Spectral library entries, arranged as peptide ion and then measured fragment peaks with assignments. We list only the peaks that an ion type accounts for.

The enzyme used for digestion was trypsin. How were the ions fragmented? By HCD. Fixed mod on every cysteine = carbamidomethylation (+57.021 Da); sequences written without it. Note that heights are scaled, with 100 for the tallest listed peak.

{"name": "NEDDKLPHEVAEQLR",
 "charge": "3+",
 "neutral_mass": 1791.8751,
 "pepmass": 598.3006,
 "productMz": [101.071,102.055,110.072,175.119,216.098,226.082,244.092,539.789,616.344,715.419,717.886,844.450,1078.560],
 "int": [4.1,13.5,100.0,5.6,8.7,4.8,5.4,8.6,12.1,9.1,4.1,10.8,18.7],
 "annotation": ["imm(Q)","imm(E)","imm(H)","y1","a2","b2-H2O","b2","y9(2+)","y5","y6","y12(2+)","y7","y9"]}
Confidence in the match: confident, 99%